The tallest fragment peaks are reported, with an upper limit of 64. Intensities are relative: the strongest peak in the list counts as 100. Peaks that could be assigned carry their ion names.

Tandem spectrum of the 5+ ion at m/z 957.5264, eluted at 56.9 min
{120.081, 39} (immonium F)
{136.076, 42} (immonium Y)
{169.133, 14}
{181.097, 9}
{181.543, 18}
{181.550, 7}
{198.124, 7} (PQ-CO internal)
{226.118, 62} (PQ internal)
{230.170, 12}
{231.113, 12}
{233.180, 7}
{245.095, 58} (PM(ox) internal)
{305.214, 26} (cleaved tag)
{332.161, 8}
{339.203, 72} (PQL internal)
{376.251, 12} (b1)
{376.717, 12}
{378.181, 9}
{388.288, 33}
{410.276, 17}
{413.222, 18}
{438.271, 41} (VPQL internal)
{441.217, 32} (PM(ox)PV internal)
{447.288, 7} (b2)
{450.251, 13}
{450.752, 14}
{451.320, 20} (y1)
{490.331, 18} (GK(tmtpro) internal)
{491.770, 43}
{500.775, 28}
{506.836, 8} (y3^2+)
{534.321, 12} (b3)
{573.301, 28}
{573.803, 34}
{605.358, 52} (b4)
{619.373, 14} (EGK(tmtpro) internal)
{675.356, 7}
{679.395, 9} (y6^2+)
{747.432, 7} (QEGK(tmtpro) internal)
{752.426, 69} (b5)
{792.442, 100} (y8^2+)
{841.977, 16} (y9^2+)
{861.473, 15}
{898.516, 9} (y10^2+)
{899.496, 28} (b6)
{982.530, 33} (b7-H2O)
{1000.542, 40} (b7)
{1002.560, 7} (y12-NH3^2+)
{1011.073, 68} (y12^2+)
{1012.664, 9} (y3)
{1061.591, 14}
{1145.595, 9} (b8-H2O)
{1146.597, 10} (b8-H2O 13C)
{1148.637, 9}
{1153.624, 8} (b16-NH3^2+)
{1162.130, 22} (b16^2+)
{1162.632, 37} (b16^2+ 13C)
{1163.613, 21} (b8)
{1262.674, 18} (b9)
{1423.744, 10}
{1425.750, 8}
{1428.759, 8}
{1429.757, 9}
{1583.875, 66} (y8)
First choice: (tmtpro)-AASAFFTYVSLNQEGK(tmtpro)PM(ox)PVPQLVPETEDEK(tmtpro)K(tmtpro)
Reliability: 99%
PTMs: a TMTpro tag on the N-terminus, a TMTpro tag on K16, oxidation on M18, a TMTpro tag on K31 and a TMTpro tag on K32; Monoisotopic mass: 4782.5936 Da; Precursor mass error: +0.4 ppm; Backbone bonds with an ion: 17 of 31; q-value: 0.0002; Source protein: Cytosolic acyl coenzyme A thioester hydrolase (Acot7, Q91V12); Precursor neutral mass: 4782.596 Da

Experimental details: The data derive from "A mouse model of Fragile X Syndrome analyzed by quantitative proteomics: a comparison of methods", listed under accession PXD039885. Sampled organism(s): Mus musculus. The sample: material: cerebellum; tmt mix: wild type and Fmr1 knockout. Proteins were proteolysed with trypsin. MS/MS on Orbitrap Eclipse, fragmentation by HCD.